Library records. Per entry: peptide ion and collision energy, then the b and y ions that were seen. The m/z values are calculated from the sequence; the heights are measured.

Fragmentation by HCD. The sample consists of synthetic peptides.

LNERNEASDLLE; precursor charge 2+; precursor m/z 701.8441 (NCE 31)
148.060 210 y1
228.134 50 b2
261.145 470 y2
357.177 10 b3
374.229 10 y3
378.685 20 b6++
414.204 80 b7++
457.720 30 b8++
513.278 30 b4
515.233 789 b9++
571.775 120 b10++
627.321 30 b5
628.318 30 b11++
756.363 90 b6
827.401 100 b7
914.433 70 b8
1029.460 999 b9
1046.511 10 y9
1142.544 749 b10
1175.554 20 y10
1255.628 50 b11

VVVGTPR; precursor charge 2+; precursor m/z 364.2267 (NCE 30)
175.119 30 y1
199.144 250 b2
272.172 50 y2
373.219 20 y3
430.241 310 y4
529.309 999 y5
628.378 120 y6

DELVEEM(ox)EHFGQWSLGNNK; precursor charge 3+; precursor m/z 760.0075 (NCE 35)
147.113 280 y1
245.077 999 b2
261.156 90 y2
358.161 310 b3
375.199 60 y3
432.220 190 y4
457.229 30 b4
545.304 90 y5
632.336 140 y6
708.836 20 y12++
782.354 50 y13++
818.416 90 y7
846.875 30 y14++
911.397 90 y15++
960.931 40 y16++
1003.496 110 y9
1150.564 60 y10

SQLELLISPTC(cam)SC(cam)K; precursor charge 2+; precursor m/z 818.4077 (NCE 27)
147.113 20 y1
216.098 320 b2
307.143 20 y2
329.182 160 b3
394.175 50 y3
458.225 190 b4
554.206 30 y4
571.309 210 b5
655.254 20 y5
684.393 280 b6
752.307 440 y6
797.477 90 b7
839.339 999 y7
884.509 40 b8
952.423 649 y8
1065.507 400 y9
1178.591 220 y10
1307.633 150 y11
1420.717 100 y12

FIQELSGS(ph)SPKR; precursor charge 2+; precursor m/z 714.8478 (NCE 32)
175.119 579 y1
261.160 629 b2
389.218 699 b3
400.267 430 y3
487.299 460 y4
518.261 999 b4
798.351 599 y7
911.435 280 y8
1040.477 220 y9

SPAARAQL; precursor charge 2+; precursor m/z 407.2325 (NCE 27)
132.102 50 y1
185.092 220 b2
256.129 60 b3
341.685 50 b7++
363.716 869 y7++
483.267 20 b5
487.299 60 y4
554.305 20 b6
558.336 330 y5
629.373 999 y6
682.363 70 b7
726.426 100 y7

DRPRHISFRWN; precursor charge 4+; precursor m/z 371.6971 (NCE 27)
133.061 130 y1
221.454 90 b5+++
263.148 90 b4++
272.135 30 b2
288.160 230 b7+++
319.140 20 y2
331.678 999 b5++
355.174 20 y5++
388.220 170 b6++
389.216 579 b9+++
431.736 160 b7++
451.243 110 b10+++
456.918 20 y10+++
475.241 140 y3
505.270 40 b8++
525.289 130 b4
583.320 60 b9++
622.310 220 y4
709.342 150 y5

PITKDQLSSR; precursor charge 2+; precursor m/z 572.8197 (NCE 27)
175.119 40 y1
211.144 390 b2
262.151 30 y2
312.192 230 b3
349.183 90 y3
417.227 60 y7++
440.287 90 b4
462.267 60 y4
467.751 729 y8++
524.293 280 y9++
555.314 140 b5
590.326 250 y5
683.372 30 b6
705.353 460 y6
796.456 30 b7
833.448 280 y7
883.488 20 b8
934.495 999 y8
970.520 20 b9
1047.579 60 y9